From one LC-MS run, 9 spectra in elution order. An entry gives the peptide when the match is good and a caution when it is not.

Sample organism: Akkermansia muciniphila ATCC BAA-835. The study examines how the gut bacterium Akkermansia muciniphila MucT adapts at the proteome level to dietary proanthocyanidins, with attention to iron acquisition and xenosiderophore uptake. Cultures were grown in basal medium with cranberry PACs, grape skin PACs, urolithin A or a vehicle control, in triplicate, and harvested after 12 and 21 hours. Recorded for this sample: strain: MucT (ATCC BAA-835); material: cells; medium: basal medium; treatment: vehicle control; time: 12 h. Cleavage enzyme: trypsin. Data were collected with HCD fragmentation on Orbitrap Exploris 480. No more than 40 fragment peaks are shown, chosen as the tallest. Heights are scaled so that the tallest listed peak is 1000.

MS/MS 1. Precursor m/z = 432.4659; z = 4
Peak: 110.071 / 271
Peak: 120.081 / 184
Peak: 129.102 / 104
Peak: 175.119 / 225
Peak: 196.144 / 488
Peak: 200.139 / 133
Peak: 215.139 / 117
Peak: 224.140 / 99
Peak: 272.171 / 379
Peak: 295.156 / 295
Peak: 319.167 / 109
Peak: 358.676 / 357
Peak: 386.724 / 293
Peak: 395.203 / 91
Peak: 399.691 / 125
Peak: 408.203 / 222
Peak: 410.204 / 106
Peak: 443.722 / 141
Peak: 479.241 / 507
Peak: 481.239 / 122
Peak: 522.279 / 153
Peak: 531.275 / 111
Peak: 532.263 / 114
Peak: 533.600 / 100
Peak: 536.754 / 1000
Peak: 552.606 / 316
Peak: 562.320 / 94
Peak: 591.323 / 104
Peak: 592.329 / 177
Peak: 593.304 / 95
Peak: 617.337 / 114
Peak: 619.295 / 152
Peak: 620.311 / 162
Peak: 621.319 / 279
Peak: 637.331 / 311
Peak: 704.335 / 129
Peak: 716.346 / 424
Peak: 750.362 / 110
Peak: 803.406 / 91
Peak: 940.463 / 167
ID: AGFEVRDVHPSHYGR, confident
Formula: C76H111N25O22 | Error: +0.5 ppm | Intensity explained: 26% | Neutral mass: 1725.834 Da
Assignments:
m/z 110.071: H immonium
m/z 120.081: F immonium
m/z 175.119: y1
m/z 358.676: y6^2
m/z 395.203: y3
m/z 532.263: y4
m/z 533.600: y13^3
m/z 552.606: y14^3
m/z 619.295: y5
m/z 716.346: y6

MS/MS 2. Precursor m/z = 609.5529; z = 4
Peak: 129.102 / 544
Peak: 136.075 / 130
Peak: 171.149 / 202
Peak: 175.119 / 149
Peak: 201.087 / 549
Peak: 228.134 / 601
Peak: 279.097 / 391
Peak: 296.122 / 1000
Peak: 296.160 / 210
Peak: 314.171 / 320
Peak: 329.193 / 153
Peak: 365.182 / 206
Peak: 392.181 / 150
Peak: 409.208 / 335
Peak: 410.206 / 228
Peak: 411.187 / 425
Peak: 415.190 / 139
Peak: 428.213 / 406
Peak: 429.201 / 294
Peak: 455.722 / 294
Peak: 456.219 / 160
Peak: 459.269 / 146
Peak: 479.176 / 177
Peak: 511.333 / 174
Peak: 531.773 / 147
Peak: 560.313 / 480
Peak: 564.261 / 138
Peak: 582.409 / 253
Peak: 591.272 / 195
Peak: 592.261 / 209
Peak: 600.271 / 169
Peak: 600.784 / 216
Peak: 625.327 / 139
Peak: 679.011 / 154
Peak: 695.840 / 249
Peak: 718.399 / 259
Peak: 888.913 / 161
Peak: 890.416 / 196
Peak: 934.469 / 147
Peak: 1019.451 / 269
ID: NGKLAYAATRGDGDVGDDVTANVR, fairly confident
Formula: C100H163N33O38 | Error: -0.5 ppm | Intensity explained: 14% | Neutral mass: 2434.182 Da
Assignments:
m/z 136.075: Y immonium
m/z 175.119: y1
m/z 459.269: y4
m/z 560.313: y5
m/z 600.784: y12-NH3^2
m/z 695.840: b14^2
m/z 888.913: b18^2

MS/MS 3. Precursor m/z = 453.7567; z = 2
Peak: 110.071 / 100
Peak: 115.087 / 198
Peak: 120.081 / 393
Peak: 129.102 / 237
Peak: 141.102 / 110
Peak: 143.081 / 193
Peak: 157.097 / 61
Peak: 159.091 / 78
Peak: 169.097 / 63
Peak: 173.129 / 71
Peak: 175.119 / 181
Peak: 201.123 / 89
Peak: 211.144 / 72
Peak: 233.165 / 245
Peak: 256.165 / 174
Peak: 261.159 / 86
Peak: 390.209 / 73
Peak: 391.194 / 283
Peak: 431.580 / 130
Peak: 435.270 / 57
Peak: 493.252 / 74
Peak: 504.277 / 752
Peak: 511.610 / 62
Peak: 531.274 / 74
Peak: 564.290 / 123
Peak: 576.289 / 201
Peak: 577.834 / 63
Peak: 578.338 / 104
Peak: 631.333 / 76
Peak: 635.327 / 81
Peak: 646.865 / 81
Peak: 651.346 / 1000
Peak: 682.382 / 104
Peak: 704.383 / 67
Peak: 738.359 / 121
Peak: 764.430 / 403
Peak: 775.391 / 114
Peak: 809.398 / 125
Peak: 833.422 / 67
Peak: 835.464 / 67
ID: AALFLSER, confident
Formula: C41H67N11O12 | Error: +2.0 ppm | Intensity explained: 62% | Neutral mass: 905.499 Da
Assignments:
m/z 115.087: a2
m/z 120.081: F immonium
m/z 143.081: b2
m/z 173.129: internal LS-CO
m/z 175.119: y1
m/z 201.123: internal LS
m/z 233.165: internal LF-CO
m/z 256.165: b3
m/z 261.159: internal LF
m/z 391.194: y3
m/z 504.277: y4
m/z 651.346: y5
m/z 764.430: y6
m/z 835.464: y7

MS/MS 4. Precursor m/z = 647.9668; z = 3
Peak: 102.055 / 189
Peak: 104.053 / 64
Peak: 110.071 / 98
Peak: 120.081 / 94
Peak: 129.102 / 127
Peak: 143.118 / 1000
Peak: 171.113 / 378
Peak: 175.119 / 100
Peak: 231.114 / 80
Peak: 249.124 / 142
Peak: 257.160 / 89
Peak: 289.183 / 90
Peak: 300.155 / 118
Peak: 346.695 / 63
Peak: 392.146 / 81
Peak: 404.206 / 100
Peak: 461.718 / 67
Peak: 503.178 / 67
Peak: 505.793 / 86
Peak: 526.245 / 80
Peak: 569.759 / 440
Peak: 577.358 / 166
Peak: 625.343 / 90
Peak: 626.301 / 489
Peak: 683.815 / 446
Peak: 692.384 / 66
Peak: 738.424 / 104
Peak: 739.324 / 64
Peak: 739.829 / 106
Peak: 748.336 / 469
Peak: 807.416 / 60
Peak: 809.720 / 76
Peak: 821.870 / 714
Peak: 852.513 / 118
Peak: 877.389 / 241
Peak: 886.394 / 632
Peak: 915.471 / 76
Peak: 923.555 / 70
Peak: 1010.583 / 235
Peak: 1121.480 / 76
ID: GIEFEDISEDDDVRFR, confident
Formula: C83H124N22O32 | Error: +1.7 ppm | Intensity explained: 81% | Neutral mass: 1940.879 Da
Assignments:
m/z 102.055: E immonium
m/z 120.081: F immonium
m/z 143.118: a2
m/z 171.113: b2
m/z 175.119: y1
m/z 289.183: y4^2
m/z 300.155: b3
m/z 346.695: y5^2
m/z 392.146: internal FED
m/z 404.206: y6^2
m/z 461.718: y7^2
m/z 526.245: y8^2
m/z 569.759: y9^2
m/z 577.358: y4
m/z 626.301: y10^2
m/z 683.815: y11^2
m/z 692.384: y5
m/z 739.324: y12-H2O^2
m/z 739.829: y12-NH3^2
m/z 748.336: y12^2
m/z 807.416: y6
m/z 821.870: y13^2
m/z 877.389: y14-H2O^2
m/z 886.394: y14^2
m/z 1121.480: y9-NH3

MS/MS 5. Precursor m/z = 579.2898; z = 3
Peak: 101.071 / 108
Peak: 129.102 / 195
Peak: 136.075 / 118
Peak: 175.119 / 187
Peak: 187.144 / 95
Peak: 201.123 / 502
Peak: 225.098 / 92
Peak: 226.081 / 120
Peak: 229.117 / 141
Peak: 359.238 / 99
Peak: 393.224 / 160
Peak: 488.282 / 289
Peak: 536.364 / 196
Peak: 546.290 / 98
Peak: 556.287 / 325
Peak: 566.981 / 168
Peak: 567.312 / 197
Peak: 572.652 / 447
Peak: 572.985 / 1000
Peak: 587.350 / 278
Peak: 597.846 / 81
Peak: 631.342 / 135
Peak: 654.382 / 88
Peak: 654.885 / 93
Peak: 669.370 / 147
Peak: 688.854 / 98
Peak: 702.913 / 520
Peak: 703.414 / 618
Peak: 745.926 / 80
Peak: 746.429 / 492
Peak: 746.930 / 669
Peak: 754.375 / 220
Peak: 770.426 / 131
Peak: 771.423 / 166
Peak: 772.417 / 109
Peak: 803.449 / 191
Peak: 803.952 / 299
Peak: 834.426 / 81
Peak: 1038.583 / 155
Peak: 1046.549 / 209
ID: DLMDSKGSDSLVEALR, confident
Formula: C71H122N20O28S | Error: +1.0 ppm | Intensity explained: 23% | Neutral mass: 1734.848 Da
Assignments:
m/z 175.119: y1
m/z 201.123: a2
m/z 229.117: b2
m/z 359.238: y3
m/z 488.282: y4
m/z 587.350: y5
m/z 631.342: y12^2
m/z 688.854: y13^2
m/z 754.375: y14^2
m/z 1046.549: y10

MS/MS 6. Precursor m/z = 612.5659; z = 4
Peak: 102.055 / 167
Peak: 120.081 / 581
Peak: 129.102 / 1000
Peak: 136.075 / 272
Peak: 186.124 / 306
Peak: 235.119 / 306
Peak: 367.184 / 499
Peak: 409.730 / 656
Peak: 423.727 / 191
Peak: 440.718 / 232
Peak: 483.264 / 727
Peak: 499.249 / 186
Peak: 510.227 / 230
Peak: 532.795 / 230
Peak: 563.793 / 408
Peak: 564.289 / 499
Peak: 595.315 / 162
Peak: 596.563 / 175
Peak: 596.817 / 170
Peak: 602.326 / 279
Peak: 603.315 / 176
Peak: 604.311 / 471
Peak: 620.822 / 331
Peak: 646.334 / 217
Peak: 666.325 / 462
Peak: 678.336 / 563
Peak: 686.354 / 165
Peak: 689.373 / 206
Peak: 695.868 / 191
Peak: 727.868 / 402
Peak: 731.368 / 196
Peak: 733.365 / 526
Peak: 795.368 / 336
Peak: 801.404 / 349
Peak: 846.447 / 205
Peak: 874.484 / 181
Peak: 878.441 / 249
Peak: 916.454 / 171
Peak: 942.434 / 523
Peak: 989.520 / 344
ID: RFEKGDIFVDLGKFEGVM[Oxidation]TSR, confident
Formula: C109H171N29O33S | Error: +1.2 ppm | Intensity explained: 55% | Neutral mass: 2446.234 Da
Assignments:
m/z 102.055: E immonium
m/z 120.081: F immonium
m/z 186.124: internal KG
m/z 367.184: b6^2
m/z 423.727: b7^2
m/z 596.563: parent-CH4SO^4
m/z 596.817: parent-CH4SO^4+i
m/z 602.326: y6-CH4SO
m/z 604.311: b10^2
m/z 620.822: y11^2
m/z 646.334: y12-CH4SO^2
m/z 666.325: y6
m/z 678.336: y12^2
m/z 695.868: y13-CH4SO^2
m/z 727.868: y13^2
m/z 731.368: y7-CH4SO
m/z 733.365: b6
m/z 795.368: y7
m/z 801.404: y14^2
m/z 846.447: b7
m/z 878.441: y8-CH4SO
m/z 942.434: y8

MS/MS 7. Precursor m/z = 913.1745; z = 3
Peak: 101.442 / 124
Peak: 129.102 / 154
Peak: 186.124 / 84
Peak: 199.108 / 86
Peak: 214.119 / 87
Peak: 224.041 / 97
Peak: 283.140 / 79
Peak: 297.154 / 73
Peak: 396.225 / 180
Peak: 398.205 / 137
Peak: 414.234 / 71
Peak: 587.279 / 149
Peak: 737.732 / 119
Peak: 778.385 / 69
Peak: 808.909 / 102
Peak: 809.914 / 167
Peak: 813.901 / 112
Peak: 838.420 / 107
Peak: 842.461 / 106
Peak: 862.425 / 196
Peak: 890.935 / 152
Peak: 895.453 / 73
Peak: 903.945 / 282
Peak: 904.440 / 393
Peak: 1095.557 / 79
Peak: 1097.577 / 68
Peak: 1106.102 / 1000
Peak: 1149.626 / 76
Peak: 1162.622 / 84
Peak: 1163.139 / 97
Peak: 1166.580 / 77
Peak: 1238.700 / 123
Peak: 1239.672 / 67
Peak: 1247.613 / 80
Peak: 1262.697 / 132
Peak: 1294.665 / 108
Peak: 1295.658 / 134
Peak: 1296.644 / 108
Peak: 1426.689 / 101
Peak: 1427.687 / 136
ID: NVSLIPEGAQKLSVPEFNRLALEGR, tentative
Neutral mass: 2736.502 Da
Assignments:
m/z 186.124: a2
m/z 214.119: b2
m/z 283.140: b3-H2O
m/z 396.225: b4-H2O
m/z 414.234: b4
m/z 1097.577: y20-NH3^2
m/z 1106.102: y20^2
m/z 1262.697: y23^2

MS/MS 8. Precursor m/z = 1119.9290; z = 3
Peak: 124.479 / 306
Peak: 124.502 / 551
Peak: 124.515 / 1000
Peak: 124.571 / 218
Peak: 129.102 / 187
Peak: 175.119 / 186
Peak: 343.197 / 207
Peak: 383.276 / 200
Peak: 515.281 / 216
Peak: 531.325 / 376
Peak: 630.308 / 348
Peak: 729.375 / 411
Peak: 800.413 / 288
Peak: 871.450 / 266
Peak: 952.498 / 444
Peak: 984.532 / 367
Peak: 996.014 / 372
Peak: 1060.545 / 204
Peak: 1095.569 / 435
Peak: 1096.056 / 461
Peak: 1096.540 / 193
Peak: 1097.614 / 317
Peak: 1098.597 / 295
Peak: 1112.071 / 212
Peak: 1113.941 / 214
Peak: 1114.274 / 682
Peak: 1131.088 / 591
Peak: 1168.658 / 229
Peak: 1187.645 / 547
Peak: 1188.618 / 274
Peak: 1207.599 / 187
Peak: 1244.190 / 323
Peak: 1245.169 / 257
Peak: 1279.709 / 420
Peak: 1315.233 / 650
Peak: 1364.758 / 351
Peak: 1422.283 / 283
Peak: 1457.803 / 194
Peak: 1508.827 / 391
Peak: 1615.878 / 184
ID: KDVTADVAALLAAQSPSVQKEFEQGKDVGSIR, fairly confident
Formula: C145H241N41O50 | Error: +2.3 ppm | Intensity explained: 37% | Neutral mass: 3356.765 Da
Assignments:
m/z 175.119: y1
m/z 343.197: b3
m/z 515.281: b5
m/z 531.325: y5
m/z 630.308: b6
m/z 729.375: b7
m/z 800.413: b8
m/z 871.450: b9
m/z 952.498: y17^2
m/z 984.532: b10
m/z 996.014: y18^2
m/z 1095.569: y20^2
m/z 1097.614: b11
m/z 1131.088: y21^2
m/z 1168.658: b12

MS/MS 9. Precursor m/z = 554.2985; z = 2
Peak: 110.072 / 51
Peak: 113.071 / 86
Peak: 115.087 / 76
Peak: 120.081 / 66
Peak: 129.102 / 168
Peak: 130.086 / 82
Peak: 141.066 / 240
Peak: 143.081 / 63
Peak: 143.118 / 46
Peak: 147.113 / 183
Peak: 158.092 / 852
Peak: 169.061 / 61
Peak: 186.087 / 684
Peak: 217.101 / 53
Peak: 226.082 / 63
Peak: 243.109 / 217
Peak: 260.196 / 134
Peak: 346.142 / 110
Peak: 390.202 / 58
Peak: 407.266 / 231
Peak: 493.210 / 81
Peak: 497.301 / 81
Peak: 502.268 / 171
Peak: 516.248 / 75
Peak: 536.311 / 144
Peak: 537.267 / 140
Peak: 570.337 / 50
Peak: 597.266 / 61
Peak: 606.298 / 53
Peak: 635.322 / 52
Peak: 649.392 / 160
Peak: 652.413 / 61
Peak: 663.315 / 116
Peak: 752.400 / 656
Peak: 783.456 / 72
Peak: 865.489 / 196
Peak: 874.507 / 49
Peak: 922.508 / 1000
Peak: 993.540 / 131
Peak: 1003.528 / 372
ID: NAGLCLEFLK, confident
Formula: C50H82N12O14S | Error: +2.7 ppm | Intensity explained: 74% | Neutral mass: 1106.582 Da
Assignments:
m/z 120.081: F immonium
m/z 129.102: y1-H2O
m/z 130.086: y1-NH3
m/z 147.113: y1
m/z 158.092: a2
m/z 169.061: b2-NH3
m/z 186.087: b2
m/z 217.101: internal LC
m/z 226.082: b3-NH3
m/z 243.109: b3
m/z 260.196: y2
m/z 346.142: internal CLE
m/z 390.202: internal LEF
m/z 407.266: y3
m/z 493.210: internal CLEF
m/z 536.311: y4
m/z 649.392: y5
m/z 752.400: y6
m/z 865.489: y7
m/z 922.508: y8
m/z 993.540: y9